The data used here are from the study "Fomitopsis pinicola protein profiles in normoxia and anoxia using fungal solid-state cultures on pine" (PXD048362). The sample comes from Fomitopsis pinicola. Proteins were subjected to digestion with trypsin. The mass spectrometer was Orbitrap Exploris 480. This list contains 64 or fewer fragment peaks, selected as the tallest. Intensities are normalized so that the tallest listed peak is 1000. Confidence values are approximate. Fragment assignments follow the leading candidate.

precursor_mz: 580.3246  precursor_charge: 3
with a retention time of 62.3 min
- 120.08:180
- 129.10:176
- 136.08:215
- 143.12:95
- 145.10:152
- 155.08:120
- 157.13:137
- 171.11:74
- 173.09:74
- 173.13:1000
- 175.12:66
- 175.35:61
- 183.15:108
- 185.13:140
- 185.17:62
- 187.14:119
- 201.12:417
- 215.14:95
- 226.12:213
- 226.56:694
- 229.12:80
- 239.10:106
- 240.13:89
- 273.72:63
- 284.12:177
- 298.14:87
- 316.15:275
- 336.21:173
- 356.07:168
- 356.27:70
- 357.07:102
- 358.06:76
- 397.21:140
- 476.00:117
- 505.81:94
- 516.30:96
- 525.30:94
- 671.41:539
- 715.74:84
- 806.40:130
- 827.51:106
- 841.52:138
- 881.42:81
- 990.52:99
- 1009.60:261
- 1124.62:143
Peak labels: y_6 at 671.41, y_6^2 at 336.21, y_8 at 841.52, y_10 at 1009.60, b_2 at 201.12, b_3 at 316.15, y_1-18 at 129.10, b_3-18 at 298.14, a_2 at 173.13, int PAA at 240.13, int DPA at 284.12, int PADL at 397.21, int PADLK at 525.30
Plausible peptides:
#1 SIDLSVDPAAVPADLKK (fairly high)
Monoisotopic mass: 1737.9513 Da | Mass error: +0.4 ppm | Share of listed intensity explained: 46% | Cleavages seen: 5 of 16 | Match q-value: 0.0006